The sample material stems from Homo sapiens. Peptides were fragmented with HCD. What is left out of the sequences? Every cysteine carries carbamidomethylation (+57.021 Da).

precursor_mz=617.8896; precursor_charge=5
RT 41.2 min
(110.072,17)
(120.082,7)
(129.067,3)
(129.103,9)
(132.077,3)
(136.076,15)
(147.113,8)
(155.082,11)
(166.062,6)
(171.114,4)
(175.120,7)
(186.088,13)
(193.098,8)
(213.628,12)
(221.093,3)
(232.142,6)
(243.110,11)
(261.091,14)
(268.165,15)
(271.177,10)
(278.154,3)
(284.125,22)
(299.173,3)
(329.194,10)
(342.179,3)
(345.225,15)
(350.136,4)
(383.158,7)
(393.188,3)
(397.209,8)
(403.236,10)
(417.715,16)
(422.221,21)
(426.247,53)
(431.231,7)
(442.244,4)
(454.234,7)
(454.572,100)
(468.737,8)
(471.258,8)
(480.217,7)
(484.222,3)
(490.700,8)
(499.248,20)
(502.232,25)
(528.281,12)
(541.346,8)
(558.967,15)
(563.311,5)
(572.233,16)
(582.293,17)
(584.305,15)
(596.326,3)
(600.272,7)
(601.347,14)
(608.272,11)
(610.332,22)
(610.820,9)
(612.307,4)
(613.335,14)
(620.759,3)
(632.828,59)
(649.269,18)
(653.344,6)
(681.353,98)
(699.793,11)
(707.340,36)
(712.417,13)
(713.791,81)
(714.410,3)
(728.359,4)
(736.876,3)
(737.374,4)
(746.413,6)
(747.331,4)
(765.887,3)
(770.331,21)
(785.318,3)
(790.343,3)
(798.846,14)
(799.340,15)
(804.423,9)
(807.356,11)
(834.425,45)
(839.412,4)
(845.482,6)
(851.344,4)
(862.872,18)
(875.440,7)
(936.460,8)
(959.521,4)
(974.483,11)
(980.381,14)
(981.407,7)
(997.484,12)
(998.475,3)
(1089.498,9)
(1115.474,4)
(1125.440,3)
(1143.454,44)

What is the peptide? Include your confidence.
TGEHASMHEYPGELGQPPGLYPSSHPPGR, 90%

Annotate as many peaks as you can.
- Imm-H, 110.072
- Imm-Y, 136.076
- PG internal, 155.082
- LG internal, 171.114
- y1, 175.120
- GQ internal, 186.088
- y4²⁺, 213.628
- y2, 232.142
- PGL internal, 268.165
- PGE internal, 284.125
- LGQ internal, 299.173
- y3, 329.194
- PGEL internal, 397.209
- y8²⁺, 417.715
- y12³⁺, 422.221
- y4, 426.247
- PGLY internal, 431.231
- PGELG internal, 454.234
- y13³⁺, 454.572
- b9²⁺, 490.700
- y9²⁺, 499.248
- PPGLY internal, 528.281
- y5, 563.311
- b10²⁺, 572.233
- PGELGQ internal, 582.293
- y11²⁺, 584.305
- b11²⁺, 620.759
- y12²⁺, 632.828
- b12²⁺, 649.269
- y13²⁺, 681.353
- b13²⁺, 713.791
- y14-NH3²⁺, 736.876
- y7, 737.374
- b14²⁺, 770.331
- b15²⁺, 798.846
- y8, 834.425
- b8, 851.344
- b16²⁺, 862.872
- y9, 997.484
- b10-H2O, 1125.440
- b10, 1143.454

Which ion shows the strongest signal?
The ion y13³⁺ gives the peak at m/z 454.572; it corresponds to the last 13 residues (PPGLYPSSHPPGR), charge 3+.